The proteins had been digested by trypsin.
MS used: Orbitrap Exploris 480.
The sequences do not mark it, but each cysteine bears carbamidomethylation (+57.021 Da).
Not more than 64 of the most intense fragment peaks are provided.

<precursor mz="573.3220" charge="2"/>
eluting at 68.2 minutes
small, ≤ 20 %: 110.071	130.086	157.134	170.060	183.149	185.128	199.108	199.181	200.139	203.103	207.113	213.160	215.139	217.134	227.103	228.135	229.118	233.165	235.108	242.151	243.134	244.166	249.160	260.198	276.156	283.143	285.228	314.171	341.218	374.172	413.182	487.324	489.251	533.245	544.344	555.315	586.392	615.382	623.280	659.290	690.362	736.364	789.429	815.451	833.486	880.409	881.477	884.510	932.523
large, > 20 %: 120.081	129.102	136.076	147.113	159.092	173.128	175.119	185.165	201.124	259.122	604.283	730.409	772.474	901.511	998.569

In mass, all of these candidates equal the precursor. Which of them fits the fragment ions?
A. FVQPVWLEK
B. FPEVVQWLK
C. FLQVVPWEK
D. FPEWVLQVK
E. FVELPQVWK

D
A count of matched b and y ions gives 3 for A, 6 for B, 3 for C, 8 for D and 2 for E.

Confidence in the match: firm
Fragment ions: 147.113: y1, 487.324: y4, 244.166: y4²⁺, 586.392: y5, 772.474: y6, 901.511: y7, 998.569: y8, 374.172: b3, 129.102: y1-H2O, 130.086: y1-NH3, 217.134: a2, 341.218: VLQ internal, 413.182: PEW internal, 120.081: imm(F), 159.092: imm(W)